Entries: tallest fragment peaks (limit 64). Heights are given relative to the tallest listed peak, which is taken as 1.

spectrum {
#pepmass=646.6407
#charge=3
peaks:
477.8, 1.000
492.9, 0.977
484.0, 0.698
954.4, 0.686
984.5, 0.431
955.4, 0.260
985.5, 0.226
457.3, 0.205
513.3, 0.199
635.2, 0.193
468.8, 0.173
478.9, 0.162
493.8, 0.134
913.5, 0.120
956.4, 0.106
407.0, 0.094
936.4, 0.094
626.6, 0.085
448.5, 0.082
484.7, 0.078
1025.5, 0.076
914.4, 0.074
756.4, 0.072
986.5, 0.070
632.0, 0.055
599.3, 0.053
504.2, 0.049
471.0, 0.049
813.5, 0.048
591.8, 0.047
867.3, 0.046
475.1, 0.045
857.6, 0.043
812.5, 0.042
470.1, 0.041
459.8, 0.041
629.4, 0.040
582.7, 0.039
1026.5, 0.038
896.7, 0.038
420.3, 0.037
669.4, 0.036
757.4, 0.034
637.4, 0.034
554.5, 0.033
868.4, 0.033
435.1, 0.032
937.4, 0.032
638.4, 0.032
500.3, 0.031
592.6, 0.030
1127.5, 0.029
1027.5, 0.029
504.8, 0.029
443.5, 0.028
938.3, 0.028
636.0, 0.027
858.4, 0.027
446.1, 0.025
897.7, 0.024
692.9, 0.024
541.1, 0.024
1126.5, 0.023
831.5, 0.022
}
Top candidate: KGHYLNVTAPTSDEM(ox)MK
ID confidence: 50%
Other candidates: KGHYLNVTAPTSDEMM(ox)K (50%)
These differ only in where the modification sits.
Measured neutral mass: 1936.900 Da
Peaks accounted for (first sequence): 407.0 b7++ | 448.5 b8-H2O++ | 457.3 b8++ | 468.8 y8-H2O++ | 477.8 y8++ | 484.0 b9-H2O++ | 492.9 b9++ | 513.3 y9++ | 626.6 b12-H2O++ | 635.2 b12++ | 669.4 y5 | 692.9 b13++ | 756.4 y6 | 812.5 b7 | 913.5 b8 | 914.4 b8 isotope | 936.4 y8-H2O | 954.4 y8 | 955.4 y8 isotope | 984.5 b9 | 985.5 b9 isotope | 1025.5 y9 | 1026.5 y9 isotope | 1126.5 y10

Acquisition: The study's record names Bathymodiolus thermophilus and Bathymodiolus azoricus. The protease here was trypsin. Low-resolution MS/MS; allow 0.5 m/z on fragment masses.